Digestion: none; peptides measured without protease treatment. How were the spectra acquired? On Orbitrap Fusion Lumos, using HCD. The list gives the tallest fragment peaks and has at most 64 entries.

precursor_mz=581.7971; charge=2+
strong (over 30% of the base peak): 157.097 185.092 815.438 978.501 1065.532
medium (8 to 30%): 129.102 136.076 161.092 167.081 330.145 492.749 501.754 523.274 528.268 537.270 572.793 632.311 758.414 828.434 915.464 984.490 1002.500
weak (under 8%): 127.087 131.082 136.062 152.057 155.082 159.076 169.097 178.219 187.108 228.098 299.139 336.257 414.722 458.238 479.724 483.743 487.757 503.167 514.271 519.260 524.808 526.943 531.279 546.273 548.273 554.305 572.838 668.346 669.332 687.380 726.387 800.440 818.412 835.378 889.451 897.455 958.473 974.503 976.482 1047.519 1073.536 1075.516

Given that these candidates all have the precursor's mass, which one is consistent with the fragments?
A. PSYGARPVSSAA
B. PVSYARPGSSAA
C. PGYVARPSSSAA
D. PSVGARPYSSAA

A, which is PSYGARPVSSAA. In terms of matched b and y ions, the counts are 17 for A, 11 for B, 11 for C and 12 for D.

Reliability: 99%
What each peak is: 1065.532: y11, 978.501: y10, 815.438: y9, 185.092: b2, 157.097: a2, 1002.500: b10, 136.076: imm(Y), 828.434: b8, 492.749: b10-H2O++, 501.754: b10++, 528.268: b11-H2O++, 537.270: b11++, 161.092: y2, 167.081: b2-H2O, 984.490: b10-H2O, 632.311: b6, 330.145: b3-H2O, 915.464: b9, 572.793: p-H2O++, 758.414: y8, 159.076: internal SA, 1047.519: y11-H2O, 414.722: b8++, 974.503: a10, 458.238: b9++, 531.279: y6, 687.380: y7, 1073.536: b11, 800.440: a8, 897.455: b9-H2O, 187.108: internal VS, 131.082: internal SA-CO, 169.097: internal VS-H2O